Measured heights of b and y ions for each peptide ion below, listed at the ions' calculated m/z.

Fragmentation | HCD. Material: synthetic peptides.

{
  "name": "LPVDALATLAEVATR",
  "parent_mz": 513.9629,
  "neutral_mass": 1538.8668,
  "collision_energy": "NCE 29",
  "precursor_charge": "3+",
  "mz": [175.119, 211.144, 223.640, 276.167, 310.213, 323.680, 347.204, 380.222, 430.745, 446.272, 496.277, 575.315, 609.361, 646.352, 680.398, 759.436, 781.445, 860.484, 894.529, 931.521, 965.567, 1094.609],
  "y": [0.09, 0.02, 0.05, 0.16, 0.01, 0.08, 0.62, 0.04, 0.02, 0.78, 0.16, 0.99, 0.13, 1.00, 0.19, 0.14, 0.29, 0.04, 0.10, 0.01, 0.05, 0.05],
  "assignment": ["y1", "b2", "y4(2+)", "y2", "b3", "y6(2+)", "y3", "y7(2+)", "y8(2+)", "y4", "b5", "y5", "b6", "y6", "b7", "y7", "b8", "y8", "b9", "y9", "b10", "b11"]
}

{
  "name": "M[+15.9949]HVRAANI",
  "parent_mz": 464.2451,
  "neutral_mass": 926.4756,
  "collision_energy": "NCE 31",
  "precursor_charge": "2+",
  "mz": [132.102, 246.145, 270.639, 285.102, 306.158, 341.676, 384.170, 390.727, 398.698, 540.271, 544.320, 643.389, 682.345, 780.448, 796.388],
  "y": [0.25, 0.10, 0.12, 0.39, 0.18, 0.19, 0.11, 0.26, 0.39, 0.09, 0.42, 1.00, 0.30, 0.31, 0.25],
  "assignment": ["y1", "y2", "b4(2+)", "b2", "b5(2+)", "b6(2+)", "b3", "y7(2+)", "b7(2+)", "b4", "y5", "y6", "b6", "y7", "b7"]
}

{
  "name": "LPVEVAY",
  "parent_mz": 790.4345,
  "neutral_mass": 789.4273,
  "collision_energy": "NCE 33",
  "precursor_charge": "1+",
  "mz": [182.081, 211.144, 253.118, 310.213, 352.187, 439.255, 481.229, 538.324, 609.361, 677.350],
  "y": [0.05, 0.36, 0.10, 0.22, 0.02, 1.00, 0.02, 0.33, 0.14, 0.07],
  "assignment": ["y1", "b2", "y2", "b3", "y3", "b4", "y4", "b5", "b6", "y6"]
}